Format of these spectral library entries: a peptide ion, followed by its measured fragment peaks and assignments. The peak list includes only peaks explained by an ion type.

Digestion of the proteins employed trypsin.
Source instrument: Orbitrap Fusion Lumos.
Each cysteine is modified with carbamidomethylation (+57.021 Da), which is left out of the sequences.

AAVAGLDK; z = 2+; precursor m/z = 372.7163
115.087: 606 a2
129.066: 19 int(AG)
129.102: 189 y1-H2O
130.086: 98 y1-NH3
143.081: 356 b2
143.118: 337 int(AV-CO)
147.113: 255 y1
171.113: 222 int(AV)
214.155: 22 a3
224.139: 12 b3-H2O
228.134: 195 int(VAG)
229.117: 45 int(LD)
242.150: 181 b3
244.129: 103 y2-H2O
245.112: 44 y2-NH3
262.139: 718 y2
286.139: 95 int(GLD)
299.171: 28 int(AVAG)
341.218: 28 int(VAGL)
357.176: 176 int(AGLD)
375.224: 136 y3
414.236: 11 y4-H2O
432.245: 543 y4
485.271: 43 y5-H2O
503.282: 1000 y5
584.342: 17 y6-H2O
602.350: 416 y6
673.388: 117 y7
Estimated confidence: 0.99

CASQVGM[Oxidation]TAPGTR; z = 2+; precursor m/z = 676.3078
101.071: 26 Q immonium
133.043: 128 a1
175.120: 75 y1
204.080: 453 a2
216.097: 154 int(SQ)
232.074: 462 b2
301.097: 79 b3-H2O
319.106: 227 b3
333.189: 30 y3
413.217: 97 y4-NH3
429.154: 183 b4-H2O
430.144: 45 b4-NH3
430.240: 687 y4
447.162: 143 b4
501.280: 205 y5
518.242: 40 a5
529.211: 64 b5-NH3
546.238: 67 b5
584.318: 49 y6-H2O
596.295: 60 y12++
602.323: 171 y6
742.382: 1000 y8-CH4SO
749.369: 48 y7
806.380: 861 y8
841.450: 464 y9-CH4SO
905.447: 427 y9
1033.524: 87 y10
1056.542: 390 y11-CH4SO
1120.536: 145 y11
Estimated confidence: 0.99

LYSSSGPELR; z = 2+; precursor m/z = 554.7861
136.076: 360 Y immonium
175.119: 41 y1
223.107: 15 int(YS-CO)
249.159: 448 a2
251.102: 25 int(YS)
277.154: 121 b2
288.202: 74 y2
346.176: 13 b3-H2O
514.298: 71 y4
571.319: 122 y5
658.351: 149 y6
727.368: 32 y7-H2O
745.383: 204 y7
814.402: 56 y8-H2O
832.414: 1000 y8
977.467: 49 y9-H2O
995.477: 152 y9
Estimated confidence: 0.99

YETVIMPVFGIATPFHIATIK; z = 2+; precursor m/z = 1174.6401
110.071: 58 H immonium
136.076: 200 Y immonium
169.133: 142 int(PV-CO)
173.129: 100 int(TV-CO)
197.128: 121 int(PV)
201.123: 143 int(TV)
213.159: 67 int(VI)
265.118: 112 a2
293.112: 627 b2
296.195: 67 int(TVI-H2O)
312.155: 121 int(ETV-H2O)
314.206: 160 int(TVI)
328.168: 77 int(MPV)
330.165: 84 int(ETV)
344.197: 96 int(VIM)
376.150: 884 b3-H2O
382.185: 112 int(PFH)
394.160: 617 b3
401.216: 125 int(PVFG)
432.280: 95 y4
465.232: 153 a4
475.219: 627 b4-H2O
493.228: 277 b4
495.271: 79 int(PFHI)
545.366: 81 y5
566.306: 95 int(PFHIA)
585.340: 86 int(PVFGIA)
588.305: 147 b5-H2O
682.424: 187 y6
719.344: 62 b6-H2O
926.544: 696 y8
1027.580: 112 y9
1028.596: 98 y19++
1098.616: 150 y10
1251.690: 97 y12-NH3
1268.728: 304 y12
1415.791: 110 y13
1593.915: 108 y15-H2O
1611.919: 1000 y15
1742.960: 172 y16
Estimated confidence: 0.99

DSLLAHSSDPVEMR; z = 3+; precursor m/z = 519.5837
110.071: 189 H immonium
158.092: 35 y1-NH3
169.133: 66 int(PV-CO)
173.128: 55 int(SL-CO)
175.071: 265 a2
175.119: 89 y1
181.108: 36 int(AH-CO)
185.055: 30 b2-H2O
197.128: 24 int(PV)
199.180: 36 int(LL-CO)
201.123: 22 int(SL)
203.066: 137 b2
209.103: 162 int(AH)
225.098: 62 int(HS)
227.175: 27 int(LL)
289.132: 23 y2-NH3
296.134: 27 int(AHS)
298.139: 162 b3-H2O
306.159: 252 y2
322.187: 104 int(LAH)
409.218: 23 int(LAHS)
417.190: 25 y7++
427.156: 135 int(HSSD)
435.202: 306 y3
435.268: 43 int(LLAH)
534.270: 187 y4
612.292: 58 y11-H2O++
614.297: 26 y5-NH3
631.322: 1000 y5
637.328: 21 b6
724.361: 103 b7
746.348: 63 y6
833.380: 149 y7
902.398: 32 y8-H2O
908.411: 59 b9-H2O
920.412: 509 y8
926.417: 161 b9
1039.453: 175 y9-H2O
1057.471: 423 y9
1110.497: 88 y10-H2O
1128.510: 209 y10
1241.594: 187 y11
1354.677: 139 y12
Estimated confidence: 0.99

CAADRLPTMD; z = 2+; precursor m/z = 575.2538
104.053: 305 M immonium
133.043: 214 a1
171.112: 45 int(PT-CO)
181.096: 42 int(PT-H2O)
199.107: 63 int(PT)
204.080: 649 a2
232.075: 253 b2
233.096: 23 int(TM)
265.085: 206 y2
303.112: 111 b3
343.172: 37 int(ADR)
445.176: 29 y4-H2O
456.257: 34 int(ADRL)
463.184: 167 y4
557.211: 73 b5-NH3
659.327: 173 a6
670.297: 115 b6-NH3
687.322: 420 b6
732.369: 139 y6
784.376: 87 b7
847.394: 240 y7
857.427: 244 a8
867.411: 478 b8-H2O
885.423: 707 b8
900.424: 83 y8-H2O
918.433: 1000 y8
971.454: 25 y9-H2O
988.474: 22 a9
989.469: 282 y9
1016.460: 35 b9
Estimated confidence: 0.99